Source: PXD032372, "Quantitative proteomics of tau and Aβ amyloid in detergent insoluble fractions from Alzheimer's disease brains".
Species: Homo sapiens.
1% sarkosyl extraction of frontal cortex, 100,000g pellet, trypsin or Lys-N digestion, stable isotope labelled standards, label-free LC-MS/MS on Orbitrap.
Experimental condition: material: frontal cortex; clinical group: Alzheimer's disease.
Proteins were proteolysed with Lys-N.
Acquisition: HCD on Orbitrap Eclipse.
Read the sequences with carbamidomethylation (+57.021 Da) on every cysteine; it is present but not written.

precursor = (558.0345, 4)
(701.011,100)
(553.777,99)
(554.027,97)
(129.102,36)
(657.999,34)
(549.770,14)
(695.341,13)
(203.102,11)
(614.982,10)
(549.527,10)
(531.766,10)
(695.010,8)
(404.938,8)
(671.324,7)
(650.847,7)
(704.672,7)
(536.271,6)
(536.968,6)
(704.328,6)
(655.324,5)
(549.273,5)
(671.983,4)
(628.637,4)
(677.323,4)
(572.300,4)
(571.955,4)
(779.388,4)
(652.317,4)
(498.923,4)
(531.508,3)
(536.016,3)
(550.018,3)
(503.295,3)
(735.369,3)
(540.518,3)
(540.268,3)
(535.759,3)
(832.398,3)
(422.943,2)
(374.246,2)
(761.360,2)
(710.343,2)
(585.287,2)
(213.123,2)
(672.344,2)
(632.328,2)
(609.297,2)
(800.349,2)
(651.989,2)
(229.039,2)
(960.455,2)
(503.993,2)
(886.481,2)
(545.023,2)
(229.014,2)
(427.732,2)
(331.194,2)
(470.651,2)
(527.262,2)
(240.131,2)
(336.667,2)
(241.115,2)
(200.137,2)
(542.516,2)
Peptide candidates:
- KEEERQEALRQAEEERKA - 99%
Formula: C90H153N31O35
Theoretical neutral mass: 2228.1145 Da
Backbone bonds with an ion: 12 of 17
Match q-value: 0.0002
Protein match: Complexin-1 (CPLX1, O14810)
Residues: 33-50
Organism: Homo sapiens
Measured neutral mass: 2228.109 Da
What each peak is: 200.137 [y2-18] | 240.131 [b2-18] | 241.115 [b2-17] | 336.667 [b5^2] | 374.246 [y3] | 503.295 [y4] | 553.777 [precursor-17^4] | 554.027 [precursor-17^4 iso1] | 614.982 [y15^3] | 632.328 [y5] | 650.847 [y11^2] | 657.999 [y16^3] | 671.324 [b16^3] | 672.344 [b5] | 701.011 [y17^3] | 761.360 [y6] | 779.388 [y13^2] | 832.398 [y7] | 960.455 [y8]